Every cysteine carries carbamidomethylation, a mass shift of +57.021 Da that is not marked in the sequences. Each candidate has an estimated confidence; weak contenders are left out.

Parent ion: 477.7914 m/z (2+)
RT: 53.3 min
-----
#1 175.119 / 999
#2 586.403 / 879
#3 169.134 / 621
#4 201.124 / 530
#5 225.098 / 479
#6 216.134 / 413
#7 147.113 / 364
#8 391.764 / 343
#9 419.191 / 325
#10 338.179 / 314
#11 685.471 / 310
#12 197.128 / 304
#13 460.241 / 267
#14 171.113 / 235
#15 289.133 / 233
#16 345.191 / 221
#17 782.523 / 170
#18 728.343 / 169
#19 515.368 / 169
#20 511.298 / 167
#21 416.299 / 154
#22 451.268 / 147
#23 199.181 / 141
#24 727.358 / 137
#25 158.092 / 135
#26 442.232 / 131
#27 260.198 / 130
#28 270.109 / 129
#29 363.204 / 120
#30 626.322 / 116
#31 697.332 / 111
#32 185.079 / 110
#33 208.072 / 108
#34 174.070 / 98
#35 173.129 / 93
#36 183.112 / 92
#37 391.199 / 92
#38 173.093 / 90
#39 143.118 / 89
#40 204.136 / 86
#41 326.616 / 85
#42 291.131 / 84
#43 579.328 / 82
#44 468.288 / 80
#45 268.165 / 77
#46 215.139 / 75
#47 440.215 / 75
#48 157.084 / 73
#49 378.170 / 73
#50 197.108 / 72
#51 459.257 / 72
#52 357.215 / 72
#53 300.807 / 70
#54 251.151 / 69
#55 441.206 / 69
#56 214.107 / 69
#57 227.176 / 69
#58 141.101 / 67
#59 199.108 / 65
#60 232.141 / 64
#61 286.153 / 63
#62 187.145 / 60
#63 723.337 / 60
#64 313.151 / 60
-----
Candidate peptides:
* GDPVAVLKR 0.99
Modifications: none
Elemental formula: C42H75N13O12
Error: +2.5 ppm
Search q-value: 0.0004
Protein: Ribosome-binding protein 1 (Rrbp1, F1M853)
Taxon: Rattus norvegicus
Residues the ladder does not order: G1-D2, L7-K8
Assigned peaks: 175.12 -> y1+, 416.30 -> y3+, 515.37 -> y4+, 586.40 -> y5+, 685.47 -> y6+, 782.52 -> y7+, 391.76 -> y7++, 270.11 -> b3+, 440.22 -> b5+, 158.09 -> y1-NH3+, 268.17 -> internal PVA

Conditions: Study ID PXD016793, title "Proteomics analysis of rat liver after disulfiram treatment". organism=Rattus norvegicus. Cleaved with trypsin. Spectra were recorded on Q Exactive using HCD fragmentation.